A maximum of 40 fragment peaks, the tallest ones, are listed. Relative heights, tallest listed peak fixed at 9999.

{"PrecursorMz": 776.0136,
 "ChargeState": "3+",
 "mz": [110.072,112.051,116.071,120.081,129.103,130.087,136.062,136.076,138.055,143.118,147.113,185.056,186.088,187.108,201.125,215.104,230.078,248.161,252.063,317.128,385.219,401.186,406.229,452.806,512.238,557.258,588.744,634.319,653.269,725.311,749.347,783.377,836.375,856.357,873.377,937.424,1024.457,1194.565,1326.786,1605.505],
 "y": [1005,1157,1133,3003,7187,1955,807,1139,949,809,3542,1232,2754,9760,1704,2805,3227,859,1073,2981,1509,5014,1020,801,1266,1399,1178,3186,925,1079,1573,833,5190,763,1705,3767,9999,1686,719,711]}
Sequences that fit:
1) DVDNLANMMQGLSTSDNNSATK (confidence 99%)
Elemental formula: C91H152N28O39S2; Calculated monoisotopic mass: 2325.0213 Da; Error: -1.0 ppm; Share of listed intensity explained: 74%; Protein match: Poly [ADP-ribose] polymerase 14-like (A0A913YCY8); Position in protein: 2031-2052; Organism: Exaiptasia diaphana; Measured neutral mass: 2325.019 Da
Peak labels: 116.071: y2-NH3^2+ | 129.103: y1-H2O | 130.087: y1-NH3 | 147.113: y1 | 186.088: internal AN | 187.108: a2 | 201.125: internal LS | 215.104: b2 | 230.078: internal DN | 248.161: y2 | 317.128: internal ANM | 406.229: y4 | 557.258: b5 | 634.319: y6 | 725.311: b7-NH3 | 749.347: y7 | 836.375: y8 | 856.357: b8-NH3 | 873.377: b8 | 937.424: y9 | 1024.457: y10 | 1194.565: y12

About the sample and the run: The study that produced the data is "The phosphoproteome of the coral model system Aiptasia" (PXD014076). The sample was obtained from Exaiptasia diaphana. Conditions of this sample: material: whole anemones; extract: TiO2 phosphopeptide enrichment after high pH fractionation. The digesting enzyme was trypsin. Fragment peaks have been charge-reduced to 1+ wherever their charge could be determined.